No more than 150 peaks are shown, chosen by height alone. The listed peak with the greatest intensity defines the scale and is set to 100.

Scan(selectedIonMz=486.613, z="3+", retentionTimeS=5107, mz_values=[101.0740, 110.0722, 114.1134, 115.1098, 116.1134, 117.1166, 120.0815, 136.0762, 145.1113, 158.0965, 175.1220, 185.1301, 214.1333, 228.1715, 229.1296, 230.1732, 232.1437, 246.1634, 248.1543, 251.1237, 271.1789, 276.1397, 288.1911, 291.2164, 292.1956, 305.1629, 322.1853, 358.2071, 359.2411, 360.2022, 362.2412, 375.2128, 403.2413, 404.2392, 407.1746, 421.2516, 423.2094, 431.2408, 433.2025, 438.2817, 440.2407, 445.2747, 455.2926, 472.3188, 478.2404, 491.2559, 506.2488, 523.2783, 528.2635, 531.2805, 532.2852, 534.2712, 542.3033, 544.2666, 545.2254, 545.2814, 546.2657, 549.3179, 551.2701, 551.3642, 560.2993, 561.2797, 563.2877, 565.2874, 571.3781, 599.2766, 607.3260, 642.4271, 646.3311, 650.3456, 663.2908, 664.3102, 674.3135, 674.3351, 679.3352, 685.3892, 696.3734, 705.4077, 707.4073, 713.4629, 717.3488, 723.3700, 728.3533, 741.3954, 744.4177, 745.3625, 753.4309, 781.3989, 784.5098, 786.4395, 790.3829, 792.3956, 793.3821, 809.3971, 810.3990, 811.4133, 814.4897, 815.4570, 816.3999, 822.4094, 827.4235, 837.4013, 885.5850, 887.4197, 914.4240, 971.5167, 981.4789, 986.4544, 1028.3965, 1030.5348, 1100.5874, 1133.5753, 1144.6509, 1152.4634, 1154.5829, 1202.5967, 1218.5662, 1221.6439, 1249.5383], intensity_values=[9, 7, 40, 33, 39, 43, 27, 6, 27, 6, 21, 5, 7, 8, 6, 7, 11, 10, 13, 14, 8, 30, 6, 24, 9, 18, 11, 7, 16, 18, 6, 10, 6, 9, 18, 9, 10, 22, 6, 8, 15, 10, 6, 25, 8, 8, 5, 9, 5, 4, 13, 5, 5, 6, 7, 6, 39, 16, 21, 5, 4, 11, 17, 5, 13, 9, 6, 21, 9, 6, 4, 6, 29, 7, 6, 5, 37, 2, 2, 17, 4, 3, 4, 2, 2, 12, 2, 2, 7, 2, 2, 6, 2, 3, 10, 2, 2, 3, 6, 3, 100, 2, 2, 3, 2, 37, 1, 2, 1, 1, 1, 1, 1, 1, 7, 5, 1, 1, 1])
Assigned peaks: 175.1220: y(1) +R | 359.2411: y(3) +AL | 472.3188: y(4) +L | 642.4271: y(6) +AV | 713.4629: y(7) +A | 784.5098: y(8) +A | 232.1437: b(1) +(itraq4)-S | 360.2022: b(3) +AG | 431.2408: b(4) +A | 546.2657: b(5) +D | 674.3135: b(6) +Q | 745.3625: b(7) +A | 816.3999: b(8) +A | 887.4197: b(9) +A | 271.1789: y(2)-NH3 | 455.2926: y(4)-NH3 | 528.2635: b(5)-H2O | 403.2413: a(4) | 646.3311: a(6) | 145.1113: whole tag | 114.1134: reporter ion | 115.1098: reporter ion | 116.1134: reporter ion | 117.1166: reporter ion
Sequence: (itraq4)-SAGADQAAAVLALR, 0.99
Calculated mass: 1456.8120 Da; Explained intensity: 36%; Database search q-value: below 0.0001; Organism: Acidithiobacillus ferrooxidans; Precursor neutral mass: 1456.817 Da; Order not shown by the fragments: A2-G3, A12-L13

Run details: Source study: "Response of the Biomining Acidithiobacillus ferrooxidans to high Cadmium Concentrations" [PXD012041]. The sample material stems from Acidithiobacillus ferrooxidans ATCC 53993. Sample conditions: strain: ATCC 53993; material: cells; itraq mix: control (114), adapted to 100 mM CdSO4 (115), 60 min shock in 75 mM CdSO4 (116). Digestion of the proteins employed trypsin. Spectra were acquired on TripleTOF 5600.